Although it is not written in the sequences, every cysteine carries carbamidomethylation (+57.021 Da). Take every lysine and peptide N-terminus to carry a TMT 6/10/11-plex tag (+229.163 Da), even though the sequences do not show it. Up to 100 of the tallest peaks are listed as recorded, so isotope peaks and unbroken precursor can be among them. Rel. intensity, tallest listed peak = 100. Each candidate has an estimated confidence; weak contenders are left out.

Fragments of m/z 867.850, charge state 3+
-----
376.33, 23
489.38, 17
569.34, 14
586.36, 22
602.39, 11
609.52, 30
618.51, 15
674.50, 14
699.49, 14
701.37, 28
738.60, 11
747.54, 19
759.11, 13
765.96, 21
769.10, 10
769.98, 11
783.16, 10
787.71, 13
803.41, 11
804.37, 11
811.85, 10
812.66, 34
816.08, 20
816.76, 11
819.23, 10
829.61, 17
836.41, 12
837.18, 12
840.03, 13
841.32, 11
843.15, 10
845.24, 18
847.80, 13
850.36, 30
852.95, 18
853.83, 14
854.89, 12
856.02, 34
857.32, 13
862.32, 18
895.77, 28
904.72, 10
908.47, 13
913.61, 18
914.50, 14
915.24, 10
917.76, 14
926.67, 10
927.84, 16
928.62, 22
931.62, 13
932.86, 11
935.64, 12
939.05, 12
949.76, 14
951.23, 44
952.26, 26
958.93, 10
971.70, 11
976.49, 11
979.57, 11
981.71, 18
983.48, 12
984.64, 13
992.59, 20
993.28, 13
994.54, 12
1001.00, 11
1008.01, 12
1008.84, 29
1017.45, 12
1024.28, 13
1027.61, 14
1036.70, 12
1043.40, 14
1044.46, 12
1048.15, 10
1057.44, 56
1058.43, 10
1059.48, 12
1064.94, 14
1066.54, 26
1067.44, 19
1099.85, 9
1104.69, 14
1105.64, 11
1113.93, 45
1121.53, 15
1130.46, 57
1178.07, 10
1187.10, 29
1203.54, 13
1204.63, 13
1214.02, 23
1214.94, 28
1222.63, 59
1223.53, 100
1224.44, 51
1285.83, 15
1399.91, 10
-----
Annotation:
376.33  y1
489.38  y2
618.51  y3
747.54  y4
1104.69  y5
609.52  y6^2+
738.60  y8^2+
845.24  y10^2+
895.77  y11^2+
1008.84  y13^2+
1130.46  y15^2+
586.36  b3
699.49  b4
812.66  b5
913.61  b6
1027.61  b7
992.59  b13^2+
1057.44  b14^2+
1113.93  b15^2+
1105.64  y5 isotope
Proposed sequence: LNELLTNVEELKEEIK (99%)
Chemical formula: C108[13C]12H204N23[15N]3O36 | Intensity explained: 27% | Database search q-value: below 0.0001 | Protein match: Regulator of microtubule dynamics protein 2 (Rmdn2, Q498D5) | Protein's organism: Rattus norvegicus | Neutral mass: 2600.528 Da | Order not shown by the fragments: N2-E3

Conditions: Sample origin: Rattus norvegicus. Recorded for this sample: strain: Han Wistar (RjHan:WI); time: 12 weeks on diet; diet: CDAA and CSAA animals mixed in one TMT plex. The digest was prepared with trypsin. Spectra from Orbitrap Fusion Lumos, fragmentation method CID. The fragment scans are low resolution (about ±0.5 m/z).